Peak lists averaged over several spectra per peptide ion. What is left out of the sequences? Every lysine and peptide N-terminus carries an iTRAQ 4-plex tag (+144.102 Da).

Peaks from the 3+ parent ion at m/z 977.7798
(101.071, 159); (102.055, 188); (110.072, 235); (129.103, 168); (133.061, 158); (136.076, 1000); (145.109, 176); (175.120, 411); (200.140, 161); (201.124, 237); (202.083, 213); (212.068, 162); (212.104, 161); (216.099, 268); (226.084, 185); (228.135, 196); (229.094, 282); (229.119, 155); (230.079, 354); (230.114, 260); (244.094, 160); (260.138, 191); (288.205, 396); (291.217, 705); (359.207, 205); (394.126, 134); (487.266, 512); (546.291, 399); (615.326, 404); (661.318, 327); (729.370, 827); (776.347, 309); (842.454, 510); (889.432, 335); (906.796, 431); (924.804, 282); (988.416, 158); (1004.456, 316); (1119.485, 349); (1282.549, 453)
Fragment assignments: 136.076 is imm(Y); 729.370 is b5; 487.266 is b3; 842.454 is b6; 1282.549 is y10; 175.120 is y1; 615.326 is b4; 546.291 is y4; 288.205 is y2; 1119.485 is y9; 889.432 is y7; 661.318 is y5; 1004.456 is y8; 776.347 is y6; 229.094 is int NN; 216.099 is int NT; 201.124 is int IS; 202.083 is int SN; 359.207 is b2; 228.135 is int VQ; 260.138 is b1; 102.055 is imm(E); 145.109 is whole tag; 200.140 is int VQ-CO; 101.071 is imm(Q); 229.119 is int DI; 394.126 is int YDD
Assignment: DVQQNISNNTYDIYDDIDDEEIR - almost certain, 99%
Residues whose order the peaks leave open: S7-I13

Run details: The biological material was derived from Plasmodium falciparum. Fragmentation by HCD.